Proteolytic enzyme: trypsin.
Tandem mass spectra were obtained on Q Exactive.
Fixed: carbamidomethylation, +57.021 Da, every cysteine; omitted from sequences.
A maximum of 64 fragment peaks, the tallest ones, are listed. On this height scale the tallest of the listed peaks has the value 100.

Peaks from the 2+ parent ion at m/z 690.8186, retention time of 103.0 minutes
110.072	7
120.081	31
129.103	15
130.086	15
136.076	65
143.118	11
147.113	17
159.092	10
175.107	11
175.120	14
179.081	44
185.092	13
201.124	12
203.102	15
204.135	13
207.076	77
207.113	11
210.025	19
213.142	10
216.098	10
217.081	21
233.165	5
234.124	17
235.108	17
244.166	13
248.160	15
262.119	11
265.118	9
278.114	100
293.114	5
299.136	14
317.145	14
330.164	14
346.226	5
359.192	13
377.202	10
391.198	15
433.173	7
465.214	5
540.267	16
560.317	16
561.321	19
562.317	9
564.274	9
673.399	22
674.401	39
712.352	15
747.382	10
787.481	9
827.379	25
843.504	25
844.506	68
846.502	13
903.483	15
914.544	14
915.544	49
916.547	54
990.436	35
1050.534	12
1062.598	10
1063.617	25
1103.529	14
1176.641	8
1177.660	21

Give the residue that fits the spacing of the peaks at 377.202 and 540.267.
The spacing comes out at 163.065. That corresponds to tyrosine (Y), residue mass 163.063.

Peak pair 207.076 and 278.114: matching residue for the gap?
Gap: 71.038 | Match: alanine (A) | Residue mass: 71.037

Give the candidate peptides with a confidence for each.
[Carbamyl]-YALYDATYETK
Est. probability: 90%

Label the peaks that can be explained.
129.103 [y1-H2O] | 130.086 [y1-NH3] | 136.076 [Y immonium] | 147.113 [y1] | 179.081 [a1] | 207.076 [b1] | 248.160 [y2] | 278.114 [b2] | 359.192 [y3-H2O] | 377.202 [y3] | 391.198 [b3] | 540.267 [y4] | 712.352 [y6] | 827.379 [y7] | 990.436 [y8] | 1103.529 [y9]

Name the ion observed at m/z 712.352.
The ion observed at m/z 712.352 is y6. It represents the last 6 residues (ATYETK), charge 1+.

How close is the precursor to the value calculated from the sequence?
The m/z calculates to 690.8195, so the error is -1.3 ppm.

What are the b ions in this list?
b1, b2 and b3.

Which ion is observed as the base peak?
Peak m/z 278.114 -> b2: the first 2 residues (YA), charge 1+.